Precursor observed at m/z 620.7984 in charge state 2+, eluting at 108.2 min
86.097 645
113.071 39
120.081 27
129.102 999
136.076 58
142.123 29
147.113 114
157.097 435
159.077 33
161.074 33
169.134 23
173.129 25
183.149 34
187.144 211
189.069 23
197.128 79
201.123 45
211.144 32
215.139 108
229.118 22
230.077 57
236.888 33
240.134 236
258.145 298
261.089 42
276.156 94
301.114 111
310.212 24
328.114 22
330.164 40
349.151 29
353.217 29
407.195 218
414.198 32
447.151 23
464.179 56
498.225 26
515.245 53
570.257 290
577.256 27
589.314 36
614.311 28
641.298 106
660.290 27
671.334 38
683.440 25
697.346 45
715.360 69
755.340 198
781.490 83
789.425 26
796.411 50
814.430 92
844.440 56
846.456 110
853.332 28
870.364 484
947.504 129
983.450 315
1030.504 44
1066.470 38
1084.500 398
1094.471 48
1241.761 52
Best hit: LSGLDVSFC[Carbamidomethyl]DK
Confidence: confident
Mods: carbamidomethylation on C9 | Theoretical neutral mass: 1239.5805 Da | Error: +1.4 ppm | Intensity explained: 48% | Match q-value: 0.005 | Source protein: F-box and leucine-rich repeat protein 14 (Fbxl14, A0ABK0L9R6) | Location: 281-291 | Taxon: Rattus norvegicus | Precursor neutral mass: 1239.582 Da | Residues whose order the peaks leave open: L1-S2, V6-D10
Ions assigned: 129.102 (y_1-18); 86.097 (imm(L/I)); 870.364 (y_7); 983.450 (y_8); 258.145 (b_3); 240.134 (b_3-18); 755.340 (y_6); 147.113 (y_1); 1094.471 (b_10); 201.123 (b_2); 353.217 (b_4-18); 853.332 (y_7-17); 120.081 (imm(F)); 173.129 (a_2)
Further peaks fit a co-eluting peptide: KENIETVVTGSLDDLVK (3+), giving 614.311 (b_5); 715.360 (b_6); 814.430 (b_7); 846.456 (y_8); 947.504 (y_9)

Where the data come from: The specimen is from Rattus norvegicus. Proteins were proteolysed with trypsin. Instrument of acquisition: Q Exactive.